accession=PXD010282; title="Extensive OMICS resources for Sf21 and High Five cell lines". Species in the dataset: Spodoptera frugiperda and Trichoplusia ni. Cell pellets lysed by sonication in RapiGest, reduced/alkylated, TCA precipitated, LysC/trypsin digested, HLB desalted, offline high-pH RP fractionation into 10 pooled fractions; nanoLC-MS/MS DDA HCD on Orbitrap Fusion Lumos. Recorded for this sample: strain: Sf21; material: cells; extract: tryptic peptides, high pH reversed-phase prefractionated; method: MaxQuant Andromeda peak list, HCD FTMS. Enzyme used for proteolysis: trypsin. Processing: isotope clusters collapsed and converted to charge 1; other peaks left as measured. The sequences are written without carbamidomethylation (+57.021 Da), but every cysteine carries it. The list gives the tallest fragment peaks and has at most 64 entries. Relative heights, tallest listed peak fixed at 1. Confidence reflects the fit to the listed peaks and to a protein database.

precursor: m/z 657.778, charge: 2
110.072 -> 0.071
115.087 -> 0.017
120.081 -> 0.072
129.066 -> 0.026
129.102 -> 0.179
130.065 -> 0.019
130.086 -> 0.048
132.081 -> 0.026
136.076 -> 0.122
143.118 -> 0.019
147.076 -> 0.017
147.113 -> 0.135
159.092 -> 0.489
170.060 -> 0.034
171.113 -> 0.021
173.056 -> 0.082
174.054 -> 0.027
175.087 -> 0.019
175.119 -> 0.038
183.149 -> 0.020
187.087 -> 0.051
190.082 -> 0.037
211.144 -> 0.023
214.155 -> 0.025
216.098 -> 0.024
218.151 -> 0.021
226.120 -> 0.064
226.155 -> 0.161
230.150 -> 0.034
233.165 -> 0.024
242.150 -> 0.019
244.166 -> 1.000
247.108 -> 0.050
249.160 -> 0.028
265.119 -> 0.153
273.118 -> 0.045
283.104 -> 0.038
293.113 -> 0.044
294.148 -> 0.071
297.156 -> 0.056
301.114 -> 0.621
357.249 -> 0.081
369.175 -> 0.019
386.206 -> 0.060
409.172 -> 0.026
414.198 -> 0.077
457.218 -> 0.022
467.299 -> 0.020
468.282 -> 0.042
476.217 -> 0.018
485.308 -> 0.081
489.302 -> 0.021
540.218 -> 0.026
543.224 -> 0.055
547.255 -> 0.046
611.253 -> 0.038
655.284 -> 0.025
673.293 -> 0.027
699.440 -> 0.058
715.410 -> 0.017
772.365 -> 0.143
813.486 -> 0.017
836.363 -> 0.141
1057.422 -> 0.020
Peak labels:
129.102  y1-H2O
130.086  y1-NH3
136.076  imm Y
147.113  y1
159.092  imm W
230.150  y2-CH4SO
265.119  a2
293.113  b2
294.148  y2
297.156  int PQA
409.172  y3
476.217  y4-CH4SO
540.218  y4
543.224  int PQAMD
547.255  y5-CH4SO
611.253  y5
772.365  y7-CH4SO
836.363  y7
Peptide: EYWPQAMDM[Oxidation]K (very high)
Modified residues: oxidation on M9
Elemental formula: C58H83N13O18S2
Calculated mass: 1313.5420 Da
Intensity explained: 35%
Bonds covered: 7 of 9
Observed mass: 1313.541 Da
Residues the ladder does not order: E1-Y2, P4-Q5